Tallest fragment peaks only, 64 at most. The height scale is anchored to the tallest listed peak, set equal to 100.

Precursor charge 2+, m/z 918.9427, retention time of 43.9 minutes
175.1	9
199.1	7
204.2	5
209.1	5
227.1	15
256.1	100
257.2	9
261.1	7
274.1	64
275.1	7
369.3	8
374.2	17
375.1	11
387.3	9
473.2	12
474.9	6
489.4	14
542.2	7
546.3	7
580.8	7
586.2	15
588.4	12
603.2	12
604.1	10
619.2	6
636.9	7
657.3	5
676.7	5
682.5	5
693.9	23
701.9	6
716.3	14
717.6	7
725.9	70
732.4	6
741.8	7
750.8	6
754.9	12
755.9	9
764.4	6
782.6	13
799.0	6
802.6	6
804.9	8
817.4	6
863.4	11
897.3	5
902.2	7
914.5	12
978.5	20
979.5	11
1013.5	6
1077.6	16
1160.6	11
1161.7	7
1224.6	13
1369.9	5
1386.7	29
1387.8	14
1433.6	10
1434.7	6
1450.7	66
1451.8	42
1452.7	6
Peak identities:
y(2)+: 204.2
y(3)+: 261.1
y(5)+: 489.4
y(6)+: 603.2
y(7)+: 716.3
y(8)+: 863.4
y(9)+: 978.5
y(10)+: 1077.6
y(11)+: 1224.6
y(13)+: 1450.7
y(13)++: 725.9
y(14)++: 782.6
b(2)+: 175.1
b(3)+: 274.1
b(4)+: 387.3
y(6)-NH3+: 586.2
y(13)-NH3+: 1433.6
b(3)-H2O+: 256.1
b(4)-H2O+: 369.3
a(7)+: 732.4
y(9)+ isotope: 979.5
y(13)+ isotope: 1451.8
Assignment: SSVIPEFVDM(ox)INNNGGK
Certainty: near certain
Not ruled out: none in contention
Modified residues: oxidation on M10 | Calculated monoisotopic mass: 1835.8724 Da | Precursor mass error: -0.8 ppm | Intensity explained: 59% | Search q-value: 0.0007 | From protein: Fructose-bisphosphate aldolase (Ccel_2222, B8I4R0) | Residues: 216-232 | Precursor neutral mass: 1835.871 Da

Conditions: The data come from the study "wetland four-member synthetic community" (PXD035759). Sample conditions: organism: Ruminiclostridium cellulolyticum + Desulfovibrio vulgaris + Methanospirillum hungatei + Methanosaeta concilii; strain: H10 + Hildenborough + JF-1 + GP6; material: cells (quad-culture cell pellet); medium: modified VM medium with 10 g/L cellulose. Proteolysis: trypsin. Fragmentation: HCD; instrument: LTQ Orbitrap Elite. Fragment m/z values are accurate only to about 0.5.